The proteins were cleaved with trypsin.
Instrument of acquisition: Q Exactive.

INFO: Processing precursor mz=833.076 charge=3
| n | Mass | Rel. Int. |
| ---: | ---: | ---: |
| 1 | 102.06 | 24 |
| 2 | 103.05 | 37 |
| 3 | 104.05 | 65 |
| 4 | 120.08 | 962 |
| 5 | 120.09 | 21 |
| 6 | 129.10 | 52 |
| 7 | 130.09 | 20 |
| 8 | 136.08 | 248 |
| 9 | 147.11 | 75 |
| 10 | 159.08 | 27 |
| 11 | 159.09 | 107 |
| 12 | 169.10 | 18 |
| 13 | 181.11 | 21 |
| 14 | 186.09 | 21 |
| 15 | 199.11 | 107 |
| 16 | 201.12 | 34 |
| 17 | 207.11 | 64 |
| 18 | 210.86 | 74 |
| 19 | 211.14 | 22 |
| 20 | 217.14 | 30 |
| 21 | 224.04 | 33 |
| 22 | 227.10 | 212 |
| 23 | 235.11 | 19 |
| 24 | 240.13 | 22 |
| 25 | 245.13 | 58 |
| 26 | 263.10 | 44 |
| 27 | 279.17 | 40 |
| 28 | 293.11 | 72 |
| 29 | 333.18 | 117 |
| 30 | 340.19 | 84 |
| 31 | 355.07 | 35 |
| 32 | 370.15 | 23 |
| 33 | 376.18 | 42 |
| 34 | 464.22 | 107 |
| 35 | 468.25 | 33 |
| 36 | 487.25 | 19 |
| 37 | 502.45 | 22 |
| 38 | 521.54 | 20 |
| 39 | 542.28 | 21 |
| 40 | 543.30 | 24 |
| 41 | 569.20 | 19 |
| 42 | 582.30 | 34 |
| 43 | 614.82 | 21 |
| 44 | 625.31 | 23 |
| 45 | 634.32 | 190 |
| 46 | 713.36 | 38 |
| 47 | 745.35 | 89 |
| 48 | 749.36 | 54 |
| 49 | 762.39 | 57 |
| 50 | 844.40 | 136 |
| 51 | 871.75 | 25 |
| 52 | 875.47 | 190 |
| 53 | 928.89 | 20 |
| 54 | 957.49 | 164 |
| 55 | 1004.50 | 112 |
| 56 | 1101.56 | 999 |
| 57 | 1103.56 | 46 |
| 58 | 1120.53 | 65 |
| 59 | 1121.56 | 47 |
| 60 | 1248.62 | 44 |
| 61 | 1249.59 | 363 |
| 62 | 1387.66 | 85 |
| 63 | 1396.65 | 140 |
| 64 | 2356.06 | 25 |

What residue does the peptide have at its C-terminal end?
K, lysine.

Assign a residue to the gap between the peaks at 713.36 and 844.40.
The match is methionine (M): gap 131.04, residue mass 131.04.

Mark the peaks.
147.11 -> y1 +K, 333.18 -> y3 +GE, 464.22 -> y4 +M, 634.32 -> y6 +GI, 762.39 -> y7 +Q, 875.47 -> y8 +L, 1004.50 -> y9 +E, 1101.56 -> y10 +P, 1248.62 -> y11 +F, 263.10 -> b2 +FD, 376.18 -> b3 +L, 713.36 -> b6 +VTH, 844.40 -> b7 +M, 957.49 -> b8 +I, 1120.53 -> b9 +Y, 1249.59 -> b10 +E, 1396.65 -> b11 +F, 129.10 -> y1-18, 130.09 -> y1-17, 745.35 -> y7-17, 542.28 -> y10-18^2, 235.11 -> a2, 186.09 -> QG internal, 199.11 -> PE-28 internal, 201.12 -> VT internal, 217.14 -> MI-28 internal, 227.10 -> PE internal, 245.13 -> MI internal, 293.11 -> YE internal, 340.19 -> PEL internal, 370.15 -> THM internal, 487.25 -> FPEL internal, 102.06 -> imm(E), 104.05 -> imm(M), 120.08 -> imm(F), 136.08 -> imm(Y)

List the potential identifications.
FDLVTHMIYEFPELQGIMGEK
Chance of being right: 0.99

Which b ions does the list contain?
b2, b3, b6, b7, b8, b9, b10 and b11.